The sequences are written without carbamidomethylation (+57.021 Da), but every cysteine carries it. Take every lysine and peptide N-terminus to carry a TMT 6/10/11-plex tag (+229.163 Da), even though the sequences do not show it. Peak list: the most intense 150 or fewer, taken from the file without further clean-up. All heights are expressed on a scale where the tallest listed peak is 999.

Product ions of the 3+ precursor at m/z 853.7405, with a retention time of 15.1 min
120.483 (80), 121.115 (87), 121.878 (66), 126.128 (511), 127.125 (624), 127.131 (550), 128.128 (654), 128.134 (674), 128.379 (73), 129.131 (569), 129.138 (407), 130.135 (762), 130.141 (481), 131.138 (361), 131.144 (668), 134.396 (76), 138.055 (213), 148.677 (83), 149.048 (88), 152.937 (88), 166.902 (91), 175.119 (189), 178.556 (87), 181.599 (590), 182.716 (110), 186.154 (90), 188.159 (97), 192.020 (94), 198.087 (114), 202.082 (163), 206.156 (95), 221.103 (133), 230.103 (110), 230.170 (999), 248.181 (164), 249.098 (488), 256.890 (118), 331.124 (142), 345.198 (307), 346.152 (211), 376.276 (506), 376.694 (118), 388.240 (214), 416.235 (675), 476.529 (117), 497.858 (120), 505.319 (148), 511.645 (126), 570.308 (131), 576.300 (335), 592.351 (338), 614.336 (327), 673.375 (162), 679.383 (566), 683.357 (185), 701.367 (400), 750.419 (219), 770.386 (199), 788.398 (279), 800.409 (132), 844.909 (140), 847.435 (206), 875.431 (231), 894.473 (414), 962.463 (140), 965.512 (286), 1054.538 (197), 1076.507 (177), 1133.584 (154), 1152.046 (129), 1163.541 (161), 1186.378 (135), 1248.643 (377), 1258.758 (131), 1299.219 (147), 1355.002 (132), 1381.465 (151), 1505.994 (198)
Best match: DAPTSSSSNSTSNEASGASSEK - 99%
PTMs: only the fixed ones | Matched intensity: 67% | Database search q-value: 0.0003 | From protein: Zinc finger and BTB domain-containing protein 11 (Zbtb11, D3ZDP9) | Position in protein: 622-643 | Observed mass: 2558.200 Da
Assignments:
- 230.170: cleaved tag
- 130.135: reporter ion
- 416.235: b2
- 128.134: reporter ion
- 131.144: reporter ion
- 128.128: reporter ion
- 127.125: reporter ion
- 129.131: reporter ion
- 679.383: y4
- 127.131: reporter ion
- 126.128: reporter ion
- 376.276: y1
- 130.141: reporter ion
- 894.473: y7
- 129.138: reporter ion
- 701.367: b5
- 131.138: reporter ion
- 592.351: y3
- 614.336: b4
- 345.198: b1
- 965.512: y8
- 788.398: b6
- 875.431: b7
- 750.419: y5
- 388.240: a2
- 847.435: a7
- 770.386: b6-H2O
- 683.357: b5-H2O
- 1076.507: b9
- 202.082: internal SN
- 673.375: a5
- 1163.541: b10
- 505.319: y2
- 331.124: internal SNE
- 962.463: b8

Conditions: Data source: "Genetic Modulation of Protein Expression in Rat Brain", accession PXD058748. Taxonomy: Rattus norvegicus. Conditions of this sample: material: whole brain. Cleaved with trypsin. Data were collected with HCD fragmentation on Orbitrap Fusion.